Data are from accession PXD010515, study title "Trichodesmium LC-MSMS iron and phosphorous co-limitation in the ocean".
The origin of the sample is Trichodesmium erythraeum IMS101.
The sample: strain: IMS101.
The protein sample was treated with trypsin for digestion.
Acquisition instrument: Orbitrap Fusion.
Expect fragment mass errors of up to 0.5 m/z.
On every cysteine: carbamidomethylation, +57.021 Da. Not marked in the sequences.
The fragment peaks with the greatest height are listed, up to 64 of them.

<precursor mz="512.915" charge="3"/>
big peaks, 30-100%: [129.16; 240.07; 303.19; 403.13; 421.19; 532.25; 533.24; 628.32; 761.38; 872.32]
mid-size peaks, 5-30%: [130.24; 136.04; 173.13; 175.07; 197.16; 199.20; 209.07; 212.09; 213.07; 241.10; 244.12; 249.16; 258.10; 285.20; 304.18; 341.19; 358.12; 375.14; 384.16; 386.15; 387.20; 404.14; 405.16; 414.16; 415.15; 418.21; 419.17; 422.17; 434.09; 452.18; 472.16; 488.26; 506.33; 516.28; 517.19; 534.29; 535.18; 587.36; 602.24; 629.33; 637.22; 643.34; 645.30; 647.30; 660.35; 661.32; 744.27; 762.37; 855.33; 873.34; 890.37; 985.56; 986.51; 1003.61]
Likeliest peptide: EQYIIETQNDQR [0.99]
Calculated mass: 1535.7216 Da
Cleavages seen: 10 of 11
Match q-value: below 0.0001
Taxon: Trichodesmium erythraeum
Neutral mass: 1535.723 Da
Interpreted peaks: [(136.04, "Y immonium"), (175.07, "y1"), (240.07, "b2-H2O"), (258.10, "b2"), (285.20, "y2-H2O"), (303.19, "y2"), (403.13, "b3-H2O"), (418.21, "y3"), (421.19, "b3"), (422.17, "b3+i"), (506.33, "a4"), (516.28, "b4-H2O"), (517.19, "b4-H2O+i"), (532.25, "y4"), (533.24, "y4+i"), (643.34, "y5-NH3"), (647.30, "b5"), (660.35, "y5"), (661.32, "y5+i"), (761.38, "y6"), (762.37, "y6+i"), (890.37, "y7"), (986.51, "y8-NH3"), (1003.61, "y8")]